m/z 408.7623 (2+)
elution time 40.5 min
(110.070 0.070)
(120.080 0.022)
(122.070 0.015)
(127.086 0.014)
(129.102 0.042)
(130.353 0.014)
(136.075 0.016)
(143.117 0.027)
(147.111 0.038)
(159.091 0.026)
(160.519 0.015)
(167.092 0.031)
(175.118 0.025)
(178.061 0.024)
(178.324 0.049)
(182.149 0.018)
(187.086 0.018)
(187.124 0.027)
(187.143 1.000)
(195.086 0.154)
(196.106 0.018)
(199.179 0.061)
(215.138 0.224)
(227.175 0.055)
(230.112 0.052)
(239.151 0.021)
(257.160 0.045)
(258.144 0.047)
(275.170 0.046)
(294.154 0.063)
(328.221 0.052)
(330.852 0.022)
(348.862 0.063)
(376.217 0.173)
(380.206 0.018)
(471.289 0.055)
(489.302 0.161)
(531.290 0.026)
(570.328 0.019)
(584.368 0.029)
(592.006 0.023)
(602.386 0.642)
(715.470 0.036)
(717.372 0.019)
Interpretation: TLLLTQK
Estimated probability: 0.99
PTMs: none
Formula: C37H69N9O11
Precursor error: -2.0 ppm
Backbone bonds with an ion: 6 of 6
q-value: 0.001
Termini: one end was not made by the enzyme
Stretches of unproven order: none
Fragment matches:
(110.070 0.070) "none"
(120.080 0.022) "none"
(122.070 0.015) "none"
(127.086 0.014) "none"
(129.102 0.042) "y1-H2O"
(130.353 0.014) "none"
(136.075 0.016) "none"
(143.117 0.027) "none"
(147.111 0.038) "y1"
(159.091 0.026) "none"
(160.519 0.015) "none"
(167.092 0.031) "none"
(175.118 0.025) "none"
(178.061 0.024) "none"
(178.324 0.049) "none"
(182.149 0.018) "none"
(187.086 0.018) "none"
(187.124 0.027) "none"
(187.143 1.000) "a2"
(195.086 0.154) "none"
(196.106 0.018) "none"
(199.179 0.061) "int(LL-CO)"
(215.138 0.224) "b2"
(227.175 0.055) "int(LL)"
(230.112 0.052) "int(TQ)"
(239.151 0.021) "none"
(257.160 0.045) "y2-H2O"
(258.144 0.047) "y2-NH3"
(275.170 0.046) "y2"
(294.154 0.063) "none"
(328.221 0.052) "b3"
(330.852 0.022) "none"
(348.862 0.063) "none"
(376.217 0.173) "y3"
(380.206 0.018) "none"
(471.289 0.055) "y4-H2O"
(489.302 0.161) "y4"
(531.290 0.026) "none"
(570.328 0.019) "none"
(584.368 0.029) "y5-H2O"
(592.006 0.023) "none"
(602.386 0.642) "y5"
(715.470 0.036) "y6"
(717.372 0.019) "none"

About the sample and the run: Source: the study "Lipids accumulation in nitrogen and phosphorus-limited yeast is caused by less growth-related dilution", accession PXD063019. The study covers Yarrowia lipolytica and Rhodotorula toruloides. Sample conditions: strain: IFO0880; material: cells; method: label-free data-dependent acquisition, Orbitrap Fusion Lumos. The protease here was trypsin. The spectra were recorded with HCD fragmentation.